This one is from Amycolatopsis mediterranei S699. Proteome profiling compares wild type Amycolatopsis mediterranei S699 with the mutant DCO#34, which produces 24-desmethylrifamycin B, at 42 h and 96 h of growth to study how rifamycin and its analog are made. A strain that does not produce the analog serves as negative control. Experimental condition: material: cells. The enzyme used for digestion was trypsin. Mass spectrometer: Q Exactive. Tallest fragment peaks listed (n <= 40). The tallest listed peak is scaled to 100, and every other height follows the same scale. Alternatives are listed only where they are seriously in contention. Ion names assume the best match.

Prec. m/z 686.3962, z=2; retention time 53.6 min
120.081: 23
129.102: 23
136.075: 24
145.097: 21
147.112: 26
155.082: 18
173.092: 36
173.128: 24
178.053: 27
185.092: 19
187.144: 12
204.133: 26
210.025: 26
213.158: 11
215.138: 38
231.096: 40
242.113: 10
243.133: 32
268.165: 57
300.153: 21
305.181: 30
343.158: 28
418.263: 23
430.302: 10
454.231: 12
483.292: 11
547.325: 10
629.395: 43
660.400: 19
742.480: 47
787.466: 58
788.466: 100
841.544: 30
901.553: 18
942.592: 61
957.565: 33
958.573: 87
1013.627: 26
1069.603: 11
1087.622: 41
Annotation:
m/z 147.112: y1
m/z 204.133: y2
m/z 305.181: y3
m/z 418.263: y4
m/z 787.466: y8
m/z 957.565: y10
m/z 173.092: b2
m/z 129.102: y1-18
m/z 155.082: b2-18
m/z 268.165: b3-18
m/z 454.231: b5-18
m/z 145.097: a2
m/z 300.153: int. LEG
Assignment: ATLEGLGAIQLTGK
Probability: 99%
Alternative assignments: nothing close
Calculated mass: 1370.7769 Da | Precursor error: +0.7 ppm | Cleavages seen: 7 of 13 | Protein's organism: Amycolatopsis mediterranei | Residues whose order the peaks leave open: A1-T2, L3-E4, G5-L6, G7-Q10